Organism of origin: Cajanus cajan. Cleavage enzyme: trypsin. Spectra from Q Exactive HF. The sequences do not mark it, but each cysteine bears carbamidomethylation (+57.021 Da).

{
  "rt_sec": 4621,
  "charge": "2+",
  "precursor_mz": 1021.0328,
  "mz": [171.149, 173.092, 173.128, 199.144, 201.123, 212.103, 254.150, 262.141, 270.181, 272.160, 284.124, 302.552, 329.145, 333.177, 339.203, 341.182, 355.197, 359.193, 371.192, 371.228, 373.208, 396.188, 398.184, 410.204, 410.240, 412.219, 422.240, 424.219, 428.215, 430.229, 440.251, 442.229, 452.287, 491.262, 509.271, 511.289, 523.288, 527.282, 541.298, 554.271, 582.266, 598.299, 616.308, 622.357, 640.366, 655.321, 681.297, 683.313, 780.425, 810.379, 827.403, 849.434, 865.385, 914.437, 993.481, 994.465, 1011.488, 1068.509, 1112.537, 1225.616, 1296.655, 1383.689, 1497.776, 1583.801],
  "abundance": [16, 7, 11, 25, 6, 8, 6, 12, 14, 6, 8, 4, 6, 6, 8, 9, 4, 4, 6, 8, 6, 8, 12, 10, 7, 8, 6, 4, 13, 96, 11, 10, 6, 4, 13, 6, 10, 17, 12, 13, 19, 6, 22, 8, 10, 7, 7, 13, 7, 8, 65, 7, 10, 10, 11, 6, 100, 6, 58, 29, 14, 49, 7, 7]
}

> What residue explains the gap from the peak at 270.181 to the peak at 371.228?
A residue mass of 101.048, that of threonine (T), matches the observed gap of 101.047.

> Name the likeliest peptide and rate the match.
VVATSSISAITPSPNWPADK
Confidence: 0.99
Other candidates: n/a

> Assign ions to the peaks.
171.149,a2
173.092,int(AT)
173.128,int(SI-CO)
199.144,b2
201.123,int(SI)
212.103,int(PN)
254.150,int(VAT-H2O)
262.141,y2
270.181,b3
272.160,int(VAT)
284.124,int(PAD)
333.177,y3
359.193,int(VATS)
371.228,b4
373.208,int(SAIT)
396.188,int(PSPN)
398.184,int(PNW)
412.219,y4-H2O
430.229,y4
440.251,b5-H2O
527.282,b6-H2O
582.266,int(PSPNW)
598.299,y5-H2O
616.308,y5
640.366,b7-H2O
681.297,int(PNWPAD)
810.379,y7-NH3
827.403,y7
914.437,y8
993.481,y9-H2O
994.465,y9-NH3
1011.488,y9
1112.537,y10
1225.616,y11
1296.655,y12
1383.689,y13
1583.801,y15

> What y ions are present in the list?
y2, y3, y4, y5, y7, y8, y9, y10, y11, y12, y13 and y15.

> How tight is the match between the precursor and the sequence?
Error -0.8 ppm vs. calculated m/z 1021.0337.